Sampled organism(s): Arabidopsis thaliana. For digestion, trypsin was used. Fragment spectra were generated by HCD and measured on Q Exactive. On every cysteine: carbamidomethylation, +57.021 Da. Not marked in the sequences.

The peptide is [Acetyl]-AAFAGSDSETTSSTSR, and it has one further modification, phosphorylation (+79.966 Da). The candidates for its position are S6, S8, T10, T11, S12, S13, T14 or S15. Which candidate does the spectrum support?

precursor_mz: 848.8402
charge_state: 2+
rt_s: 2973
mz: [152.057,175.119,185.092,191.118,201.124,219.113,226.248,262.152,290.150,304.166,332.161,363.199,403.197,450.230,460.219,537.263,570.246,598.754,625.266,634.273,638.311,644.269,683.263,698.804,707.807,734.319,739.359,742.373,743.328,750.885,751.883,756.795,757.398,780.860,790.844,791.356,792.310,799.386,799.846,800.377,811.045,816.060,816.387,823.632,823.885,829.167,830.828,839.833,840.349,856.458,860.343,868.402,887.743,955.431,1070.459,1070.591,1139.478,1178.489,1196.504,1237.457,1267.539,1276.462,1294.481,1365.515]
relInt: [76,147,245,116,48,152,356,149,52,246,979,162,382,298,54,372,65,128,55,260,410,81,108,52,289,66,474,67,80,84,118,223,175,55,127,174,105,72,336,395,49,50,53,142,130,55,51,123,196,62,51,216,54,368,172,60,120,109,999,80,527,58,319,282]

Answer: S6 ([Acetyl]-AAFAGS[Phospho]DSETTSSTSR). Judged by y_9 at 955.431 and y_10 at 1070.459, the fit is to S6 and not to S8. y_7 at 739.359, y_8 at 868.402 and y_9 at 955.431 can be explained by S6 but not by T10. The site that agrees with y_6 at 638.311, y_7 at 739.359 and y_9 at 955.431 is S6 and not T11.

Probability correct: 0.99
Labelled peaks:
y_1: 175.119
y_2: 262.152
y_3: 363.199
y_4: 450.230
y_5: 537.263
y_6: 638.311
y_7: 739.359
y_8: 868.402
y_9: 955.431
y_10: 1070.459
y_11: 1237.457
y_12: 1294.481
y_13: 1365.515
y_13++: 683.263
y_14++: 756.795
y_15++: 792.310
b_2: 185.092
b_3: 332.161
b_4: 403.197
b_5: 460.219
y_11-H3PO4: 1139.478
y_11-H3PO4++: 570.246
y_12-H3PO4: 1196.504
y_12-H2O: 1276.462
y_12-H3PO4++: 598.754
y_13-H3PO4: 1267.539
y_13-H3PO4++: 634.273
y_14-H3PO4++: 707.807
y_15-H3PO4++: 743.328
b_7-H3PO4: 644.269
b_9-H3PO4: 860.343
a_3: 304.166
prec-H3PO4++: 799.846
prec-H2O++: 839.833
internal AF-CO: 191.118
internal AF: 219.113
internal AFA: 290.150